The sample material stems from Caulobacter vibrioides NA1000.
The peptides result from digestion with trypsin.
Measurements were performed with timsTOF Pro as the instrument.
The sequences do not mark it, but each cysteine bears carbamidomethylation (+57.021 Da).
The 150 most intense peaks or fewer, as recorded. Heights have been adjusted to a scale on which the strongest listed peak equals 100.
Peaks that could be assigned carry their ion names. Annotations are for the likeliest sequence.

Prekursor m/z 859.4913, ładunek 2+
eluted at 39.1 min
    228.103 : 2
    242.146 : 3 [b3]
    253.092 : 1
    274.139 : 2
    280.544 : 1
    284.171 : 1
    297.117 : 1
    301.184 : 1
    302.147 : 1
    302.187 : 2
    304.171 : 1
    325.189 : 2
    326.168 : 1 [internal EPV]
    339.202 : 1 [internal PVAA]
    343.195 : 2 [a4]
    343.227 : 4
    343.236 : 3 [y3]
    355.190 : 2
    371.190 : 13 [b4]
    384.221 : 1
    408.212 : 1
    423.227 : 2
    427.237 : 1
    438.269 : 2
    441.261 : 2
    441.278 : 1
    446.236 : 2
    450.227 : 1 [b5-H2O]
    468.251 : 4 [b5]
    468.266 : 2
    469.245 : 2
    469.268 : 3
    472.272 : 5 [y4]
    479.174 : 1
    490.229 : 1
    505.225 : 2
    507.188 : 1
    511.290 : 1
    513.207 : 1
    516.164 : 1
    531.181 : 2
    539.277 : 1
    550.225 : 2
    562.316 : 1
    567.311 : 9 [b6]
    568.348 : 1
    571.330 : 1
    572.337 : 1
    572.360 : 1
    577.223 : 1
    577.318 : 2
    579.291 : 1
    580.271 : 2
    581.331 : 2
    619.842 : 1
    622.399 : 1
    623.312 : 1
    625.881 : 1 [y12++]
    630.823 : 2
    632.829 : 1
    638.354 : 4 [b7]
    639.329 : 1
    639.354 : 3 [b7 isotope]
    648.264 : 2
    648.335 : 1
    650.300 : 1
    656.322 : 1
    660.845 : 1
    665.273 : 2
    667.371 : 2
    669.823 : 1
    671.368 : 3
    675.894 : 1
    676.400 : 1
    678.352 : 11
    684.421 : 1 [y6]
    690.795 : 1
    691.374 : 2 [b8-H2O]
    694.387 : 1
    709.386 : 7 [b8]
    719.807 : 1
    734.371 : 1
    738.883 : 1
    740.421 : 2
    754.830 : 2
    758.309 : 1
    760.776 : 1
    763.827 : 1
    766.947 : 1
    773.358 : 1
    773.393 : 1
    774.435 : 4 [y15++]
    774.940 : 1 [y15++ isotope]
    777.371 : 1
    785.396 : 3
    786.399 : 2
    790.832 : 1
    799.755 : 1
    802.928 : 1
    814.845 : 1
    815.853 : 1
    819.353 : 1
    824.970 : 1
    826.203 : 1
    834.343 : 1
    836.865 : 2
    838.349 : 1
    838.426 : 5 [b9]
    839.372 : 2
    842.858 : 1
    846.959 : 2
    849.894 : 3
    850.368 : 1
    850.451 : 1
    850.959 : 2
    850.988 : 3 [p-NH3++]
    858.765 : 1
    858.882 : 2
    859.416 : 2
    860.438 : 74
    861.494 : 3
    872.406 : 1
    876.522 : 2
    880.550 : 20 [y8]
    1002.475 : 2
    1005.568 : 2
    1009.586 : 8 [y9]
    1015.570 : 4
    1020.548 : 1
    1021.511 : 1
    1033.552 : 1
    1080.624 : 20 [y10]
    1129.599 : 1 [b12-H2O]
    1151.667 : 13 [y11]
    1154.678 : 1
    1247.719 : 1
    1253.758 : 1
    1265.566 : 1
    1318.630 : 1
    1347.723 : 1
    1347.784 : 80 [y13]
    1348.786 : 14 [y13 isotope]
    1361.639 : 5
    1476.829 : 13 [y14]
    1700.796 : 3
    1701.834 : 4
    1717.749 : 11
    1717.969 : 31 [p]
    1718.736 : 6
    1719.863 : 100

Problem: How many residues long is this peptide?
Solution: Number of residues: 17.

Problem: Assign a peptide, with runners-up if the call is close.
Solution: AVAEPVAAEPVLVEPVK - 0.99

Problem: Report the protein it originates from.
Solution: Sec-independent protein translocase protein TatB (tatB, B8GX56), residues 144 to 160.

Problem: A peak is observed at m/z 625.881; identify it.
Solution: That peak, m/z 625.881, is y12++: the last 12 residues (VAAEPVLVEPVK), charge 2+.